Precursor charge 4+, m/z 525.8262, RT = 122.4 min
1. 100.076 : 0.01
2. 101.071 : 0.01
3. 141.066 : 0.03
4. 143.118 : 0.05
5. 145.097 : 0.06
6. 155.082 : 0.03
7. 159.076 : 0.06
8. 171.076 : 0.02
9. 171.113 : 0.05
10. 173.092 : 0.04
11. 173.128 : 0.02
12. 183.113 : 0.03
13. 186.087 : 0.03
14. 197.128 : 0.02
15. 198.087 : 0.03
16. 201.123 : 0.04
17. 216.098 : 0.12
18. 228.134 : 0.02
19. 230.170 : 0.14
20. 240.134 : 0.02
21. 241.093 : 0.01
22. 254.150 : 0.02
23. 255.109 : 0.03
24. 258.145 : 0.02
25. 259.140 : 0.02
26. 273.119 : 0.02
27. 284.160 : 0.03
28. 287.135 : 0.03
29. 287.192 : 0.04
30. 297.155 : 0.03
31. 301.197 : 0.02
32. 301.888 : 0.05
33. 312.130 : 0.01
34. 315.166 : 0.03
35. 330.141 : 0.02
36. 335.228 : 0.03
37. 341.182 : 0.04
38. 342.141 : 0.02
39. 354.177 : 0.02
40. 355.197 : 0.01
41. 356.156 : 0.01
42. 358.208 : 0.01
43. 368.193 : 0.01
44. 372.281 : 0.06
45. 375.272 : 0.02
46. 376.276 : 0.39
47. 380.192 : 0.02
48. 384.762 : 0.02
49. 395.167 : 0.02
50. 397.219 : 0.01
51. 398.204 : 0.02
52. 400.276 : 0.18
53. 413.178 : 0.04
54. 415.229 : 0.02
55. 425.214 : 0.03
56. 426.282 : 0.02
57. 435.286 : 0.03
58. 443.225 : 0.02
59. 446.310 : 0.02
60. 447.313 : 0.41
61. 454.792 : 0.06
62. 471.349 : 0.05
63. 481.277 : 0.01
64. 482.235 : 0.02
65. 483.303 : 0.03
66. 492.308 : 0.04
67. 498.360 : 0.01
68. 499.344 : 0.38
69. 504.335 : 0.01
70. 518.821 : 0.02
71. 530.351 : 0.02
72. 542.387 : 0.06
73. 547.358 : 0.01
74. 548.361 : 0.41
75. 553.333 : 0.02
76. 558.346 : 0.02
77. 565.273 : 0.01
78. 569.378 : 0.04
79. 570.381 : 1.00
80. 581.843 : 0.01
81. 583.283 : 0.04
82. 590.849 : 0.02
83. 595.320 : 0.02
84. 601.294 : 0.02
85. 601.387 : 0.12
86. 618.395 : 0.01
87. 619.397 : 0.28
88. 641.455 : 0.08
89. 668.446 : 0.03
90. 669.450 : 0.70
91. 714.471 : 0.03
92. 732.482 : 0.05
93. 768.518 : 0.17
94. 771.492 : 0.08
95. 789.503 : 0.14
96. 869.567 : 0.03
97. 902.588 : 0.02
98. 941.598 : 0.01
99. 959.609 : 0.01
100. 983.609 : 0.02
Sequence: [TMT6plex]-GLVAVVTGGASGLGLATAK[TMT6plex] (confidence 99%)
PTMs: a TMT 6/10/11-plex tag on the N-terminus and a TMT 6/10/11-plex tag on K19
Molecular formula: C88[13C]8H168N22[15N]2O27
Precursor mass error: +1.8 ppm
Explained intensity: 83%
Backbone bonds with an ion: 16 of 18
Protein: 3-hydroxyacyl-CoA dehydrogenase type-2 (Hsd17b10, A2AFQ2)
Species: Mus musculus
Peaks accounted for: 141.07 = internal TG-H2O, 143.12 = internal VA-CO, 145.10 = internal AT-CO, 155.08 = internal AT-H2O, 159.08 = internal TG, 171.11 = internal VA, 173.09 = internal AT, 173.13 = internal VT-CO, 183.11 = internal VT-H2O, 186.09 = internal GGA, 198.09 = internal TGG-H2O, 201.12 = internal VT, 216.10 = internal TGG, 228.13 = internal GLG, 230.17 = whole tag, 240.13 = internal VTG-H2O, 258.15 = internal VTG, 273.12 = internal GGAS, 287.14 = internal TGGA, 287.19 = b1, 301.20 = y4-H2O(2+), 315.17 = internal VTGG, 372.28 = a2, 376.28 = y1, 400.28 = b2, 447.31 = y2, 471.35 = a3, 499.34 = b3, 530.35 = y3-H2O, 542.39 = a4, 548.36 = y3, 570.38 = b4, 601.39 = y4-H2O, 619.40 = y4, 641.46 = a5, 669.45 = b5, 714.47 = y5-H2O, 732.48 = y5, 768.52 = b6, 771.49 = y6-H2O, 789.50 = y6, 869.57 = b7, 902.59 = y7, 941.60 = y8-H2O, 959.61 = y8, 983.61 = b9

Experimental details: Sample organism: Mus musculus. Proteins were proteolysed with trypsin. For these measurements the instrument was Q Exactive HF and fragmentation was done by HCD.